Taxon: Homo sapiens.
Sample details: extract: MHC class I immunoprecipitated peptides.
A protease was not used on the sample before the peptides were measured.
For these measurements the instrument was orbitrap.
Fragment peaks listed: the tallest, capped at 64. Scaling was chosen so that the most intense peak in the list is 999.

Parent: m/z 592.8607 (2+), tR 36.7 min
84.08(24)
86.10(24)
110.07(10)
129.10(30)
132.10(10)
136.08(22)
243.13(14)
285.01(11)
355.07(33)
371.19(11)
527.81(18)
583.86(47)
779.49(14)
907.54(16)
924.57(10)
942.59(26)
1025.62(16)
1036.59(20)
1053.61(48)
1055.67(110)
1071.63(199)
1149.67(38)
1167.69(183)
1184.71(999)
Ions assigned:
132.10,y(1) +L
942.59,y(7)
1055.67,y(8) +L
243.13,b(2) +EL
924.57,b(7)
1053.61,b(8) +E
371.19,y(3)-H2O
779.49,b(6)-NH3
907.54,b(7)-NH3
1036.59,b(8)-NH3
1025.62,a(8)
583.86,precursor-H2O^2
1184.71,precursor
84.08,K-NH3 immonium
86.10,L/I immonium
Proposed sequence: ELRRKIQEL
Probability correct: 98%
PTMs: none
Protein match: E3 ubiquitin-protein ligase UHRF1 (UHRF1, Q96T88)
Position in protein: 27-35